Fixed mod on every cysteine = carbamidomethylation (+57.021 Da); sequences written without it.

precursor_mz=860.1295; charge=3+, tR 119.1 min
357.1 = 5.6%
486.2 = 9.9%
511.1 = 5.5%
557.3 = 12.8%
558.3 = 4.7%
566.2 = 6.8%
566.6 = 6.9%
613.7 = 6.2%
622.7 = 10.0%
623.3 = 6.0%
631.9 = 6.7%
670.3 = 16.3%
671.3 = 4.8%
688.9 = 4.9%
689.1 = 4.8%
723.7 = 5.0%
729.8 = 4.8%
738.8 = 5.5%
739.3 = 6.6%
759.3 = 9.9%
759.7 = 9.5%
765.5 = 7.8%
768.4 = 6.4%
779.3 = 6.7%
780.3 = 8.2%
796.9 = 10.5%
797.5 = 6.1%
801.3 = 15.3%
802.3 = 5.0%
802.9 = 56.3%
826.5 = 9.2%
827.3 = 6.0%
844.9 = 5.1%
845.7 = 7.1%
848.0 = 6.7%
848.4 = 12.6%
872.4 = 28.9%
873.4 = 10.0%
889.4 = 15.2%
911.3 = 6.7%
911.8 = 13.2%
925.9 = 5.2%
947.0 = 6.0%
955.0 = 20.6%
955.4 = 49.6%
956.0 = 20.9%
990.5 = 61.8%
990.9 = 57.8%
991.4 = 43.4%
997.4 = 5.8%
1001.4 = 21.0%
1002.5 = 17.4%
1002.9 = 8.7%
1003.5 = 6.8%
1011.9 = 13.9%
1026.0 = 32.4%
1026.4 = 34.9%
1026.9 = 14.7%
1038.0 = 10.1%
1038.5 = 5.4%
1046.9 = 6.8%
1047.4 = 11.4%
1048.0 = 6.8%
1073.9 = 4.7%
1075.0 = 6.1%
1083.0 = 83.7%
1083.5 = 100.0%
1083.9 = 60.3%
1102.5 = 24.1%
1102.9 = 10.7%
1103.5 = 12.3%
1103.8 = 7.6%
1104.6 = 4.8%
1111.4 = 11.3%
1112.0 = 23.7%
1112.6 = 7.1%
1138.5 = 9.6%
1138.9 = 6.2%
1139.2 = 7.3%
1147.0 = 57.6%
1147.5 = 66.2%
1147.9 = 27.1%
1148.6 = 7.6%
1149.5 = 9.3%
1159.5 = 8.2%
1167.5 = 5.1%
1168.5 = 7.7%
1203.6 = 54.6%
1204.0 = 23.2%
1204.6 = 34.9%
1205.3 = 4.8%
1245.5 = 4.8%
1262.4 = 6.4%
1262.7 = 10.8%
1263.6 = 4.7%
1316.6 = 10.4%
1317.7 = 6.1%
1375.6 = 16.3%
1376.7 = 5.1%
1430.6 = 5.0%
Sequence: unassigned

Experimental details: The sample was prepared from Rhizobium cf. leguminosarum. Conditions of this sample: material: whole cell lysate; treatment: sulfoquinovose. Proteolytic enzyme: trypsin. Tandem mass spectra were obtained on LTQ Orbitrap Elite by means of CID fragmentation. The fragment scans are low resolution (about ±0.5 m/z).